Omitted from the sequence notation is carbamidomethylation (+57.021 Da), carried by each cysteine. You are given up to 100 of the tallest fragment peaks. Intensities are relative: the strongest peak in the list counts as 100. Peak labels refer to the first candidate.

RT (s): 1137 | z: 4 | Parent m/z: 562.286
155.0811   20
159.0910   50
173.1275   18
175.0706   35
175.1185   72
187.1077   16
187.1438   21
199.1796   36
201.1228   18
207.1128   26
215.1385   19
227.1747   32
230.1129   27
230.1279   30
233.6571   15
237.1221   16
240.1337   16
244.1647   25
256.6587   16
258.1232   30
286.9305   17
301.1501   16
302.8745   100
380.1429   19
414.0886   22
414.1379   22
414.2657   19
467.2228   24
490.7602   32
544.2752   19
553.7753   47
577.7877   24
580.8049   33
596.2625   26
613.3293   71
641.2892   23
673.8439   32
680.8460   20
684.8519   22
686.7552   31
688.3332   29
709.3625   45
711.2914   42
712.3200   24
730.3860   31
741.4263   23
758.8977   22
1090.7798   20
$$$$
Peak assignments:
  244.16 y2
  230.13 y4 2+
  613.33 y6
  741.43 y7
  580.80 y10 2+
  673.84 y11 2+
  709.36 y12 2+
  758.90 y13 2+
  490.76 y9-NH3 2+
  641.29 b7-H2O
  712.32 b8-H2O
  230.11 GTA internal
  467.22 PGQSP internal
  159.09 immonium W
Peptide: ASQDVGTAVAWYQQKPGQSPK (0.90)
Chemical formula: C99H152N28O32 | Calculated mass: 2245.1127 Da | Matched intensity: 33% | Bond coverage: 8 of 20 | Stretches of unproven order: A1-A8, Y12-Q14, P16-G17, Q18-S19, P20-K21

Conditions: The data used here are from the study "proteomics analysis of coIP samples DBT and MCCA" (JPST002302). The sample was obtained from Mus musculus. Enzyme used for proteolysis: trypsin. MS2 spectra: HCD, acquired on Q Exactive.